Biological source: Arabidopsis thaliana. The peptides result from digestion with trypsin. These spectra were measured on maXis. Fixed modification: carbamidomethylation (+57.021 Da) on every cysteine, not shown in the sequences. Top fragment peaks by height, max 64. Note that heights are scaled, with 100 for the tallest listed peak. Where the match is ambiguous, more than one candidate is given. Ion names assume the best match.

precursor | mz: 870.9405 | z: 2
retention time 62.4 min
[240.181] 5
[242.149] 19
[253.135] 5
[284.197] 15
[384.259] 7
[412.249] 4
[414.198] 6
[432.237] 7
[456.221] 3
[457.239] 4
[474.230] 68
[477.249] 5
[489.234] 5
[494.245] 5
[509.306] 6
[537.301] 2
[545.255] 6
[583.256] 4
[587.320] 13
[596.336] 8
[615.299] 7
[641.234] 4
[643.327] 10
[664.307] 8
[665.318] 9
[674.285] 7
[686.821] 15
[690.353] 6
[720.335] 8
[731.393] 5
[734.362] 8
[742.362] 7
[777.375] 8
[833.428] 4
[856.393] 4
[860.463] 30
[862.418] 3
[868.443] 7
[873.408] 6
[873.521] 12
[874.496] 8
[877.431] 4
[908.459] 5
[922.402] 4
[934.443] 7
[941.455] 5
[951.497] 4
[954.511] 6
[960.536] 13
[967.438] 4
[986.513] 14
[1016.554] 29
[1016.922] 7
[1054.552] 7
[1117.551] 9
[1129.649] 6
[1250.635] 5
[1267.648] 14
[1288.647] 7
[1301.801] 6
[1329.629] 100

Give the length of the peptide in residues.
Its length is 15 residues.

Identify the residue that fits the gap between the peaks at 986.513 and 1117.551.
Taking the difference yields 131.038, in agreement with methionine (M), residue mass 131.040.

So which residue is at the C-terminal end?
Arginine, written R.

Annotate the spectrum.
- y4+, 474.230
- y5+ +I, 587.320
- y8+ +WNV, 986.513
- y9+ +M, 1117.551
- y11+ +PD, 1329.629
- y11++, 665.318
- b3+ +GIL, 284.197
- b5+ +QP, 509.306
- b8+ +DMW, 941.455
- b11+ +NVI, 1267.648
- y4-H2O+, 456.221
- y12-H2O++, 720.335
- y13-NH3++, 777.375
- y14-H2O++, 833.428
- b11-NH3+, 1250.635
- prec-NH3++, 862.418
- internal LQ, 242.149

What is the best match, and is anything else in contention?
* GILQPDMWNVIPSDR, 99%

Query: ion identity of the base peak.
The identity of the m/z 1329.629 peak is y11+: the last 11 residues (PDMWNVIPSDR), charge 1+.

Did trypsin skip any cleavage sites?
No site was missed.

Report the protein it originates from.
Ribonucleoside-diphosphate reductase large subunit (RNR1, Q9SJ20), residues 583 to 597; number of other genes with the same peptide: 2.